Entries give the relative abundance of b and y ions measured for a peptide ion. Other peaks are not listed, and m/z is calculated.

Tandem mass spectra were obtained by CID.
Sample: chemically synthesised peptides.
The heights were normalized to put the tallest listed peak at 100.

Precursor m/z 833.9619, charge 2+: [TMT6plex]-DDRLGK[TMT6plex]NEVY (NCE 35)
345.197 6 b1
460.224 8 b2
524.235 7 y4
572.348 3 b6²⁺
604.353 34 y8²⁺
616.325 4 b3
629.369 8 b7²⁺
661.867 100 y9²⁺
693.891 28 b8²⁺
729.409 9 b4
743.425 28 b9²⁺
786.431 1 b5
881.493 1 y5
938.514 4 y6
1051.599 7 y7
1207.700 8 y8
1322.727 6 y9

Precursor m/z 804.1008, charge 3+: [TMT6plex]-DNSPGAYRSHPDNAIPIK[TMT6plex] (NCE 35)
345.197 7 b1
376.276 27 y1
385.771 1 y5²⁺
459.240 3 b2
489.360 2 y2
500.305 1 y7²⁺
545.778 5 b8²⁺
546.272 5 b3
586.413 59 y3
589.294 5 b9²⁺
643.325 4 b4
657.823 15 b10²⁺
699.497 7 y4
700.346 4 b5
706.349 3 b11²⁺
738.928 6 y11²⁺
763.863 100 b12²⁺
770.534 6 y5
771.383 37 b6
820.884 10 b13²⁺
856.403 25 b14²⁺
884.577 34 y6
912.945 44 b15²⁺
933.015 18 y15²⁺
934.447 4 b7
961.471 3 b16²⁺
976.531 6 y16²⁺
999.604 2 y7
1018.013 7 b17²⁺
1033.553 12 y17²⁺
1090.548 5 b8
1096.656 6 y8
1233.715 1 y9
1314.639 4 b10
1320.747 1 y10
1526.719 2 b12
1824.883 2 b15

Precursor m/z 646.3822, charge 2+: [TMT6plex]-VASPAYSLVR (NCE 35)
274.187 2 y2
329.239 47 b1
354.706 1 y6²⁺
387.271 2 y3
400.276 40 b2
446.748 1 y8²⁺
474.303 6 y4
487.308 44 b3
637.367 45 y5
655.398 26 b5
708.404 3 y6
805.457 52 y7
818.461 17 b6
892.489 49 y8
905.493 24 b7
963.526 100 y9
1018.577 28 b8
1117.646 28 b9

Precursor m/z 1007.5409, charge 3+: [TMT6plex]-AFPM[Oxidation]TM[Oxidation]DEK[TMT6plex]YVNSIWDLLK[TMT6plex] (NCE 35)
376.276 40 y1
448.276 40 b2
489.360 40 y2
602.444 100 y3
717.471 20 y4
902.457 40 b11²⁺
903.550 60 y5
919.053 60 y11²⁺
940.447 40 b6
959.478 80 b12²⁺
983.574 100 y12²⁺
1055.474 20 b7
1103.666 20 y7
1210.089 80 b16²⁺
1217.709 40 y8
1266.631 20 b17²⁺
1287.173 40 y17²⁺
1360.708 20 y18²⁺

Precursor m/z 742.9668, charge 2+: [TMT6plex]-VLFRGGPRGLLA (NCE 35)
329.239 16 b1
442.323 15 b2
522.309 2 y10²⁺
556.848 13 b8²⁺
578.851 3 y11²⁺
585.359 9 b9²⁺
589.391 7 b3
626.398 4 y6
641.901 52 b10²⁺
683.420 6 y7
698.443 100 b11²⁺
745.492 3 b4
802.514 2 b5
859.535 2 b6
896.542 2 y9
956.588 2 b7
1043.611 2 y10
1156.695 2 y11

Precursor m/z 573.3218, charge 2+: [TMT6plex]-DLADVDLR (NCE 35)
175.119 3 y1
288.203 79 y2
345.197 2 b1
458.281 2 b2
502.298 13 y4
529.318 2 b3
644.345 23 b4
743.414 2 b5
801.446 2 y7
858.441 100 b6
971.525 2 b7

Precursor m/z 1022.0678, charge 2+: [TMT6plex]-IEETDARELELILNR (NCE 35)
343.254 4 b1
402.246 3 y3
472.297 9 b2
515.330 3 y4
522.780 1 b7²⁺
578.346 1 y9²⁺
601.339 11 b3
613.864 23 y10²⁺
628.414 22 y5
643.843 1 b9²⁺
671.378 2 y11²⁺
702.387 4 b4
708.364 4 b10²⁺
721.902 7 y12²⁺
757.457 4 y6
764.906 8 b11²⁺
786.423 18 y13²⁺
817.414 100 b5
821.448 10 b12²⁺
850.944 3 y14²⁺
870.541 13 y7
877.991 14 b13²⁺
888.451 5 b6
935.012 18 b14²⁺
999.583 41 y8
1044.552 4 b7
1155.684 2 y9
1173.595 6 b8
1226.722 68 y10
1286.679 3 b9
1341.749 2 y11
1415.722 24 b10
1442.796 6 y12
1528.806 5 b11
1571.839 2 y13
1641.890 7 b12
1700.881 1 y14
1754.974 5 b13
1869.017 14 b14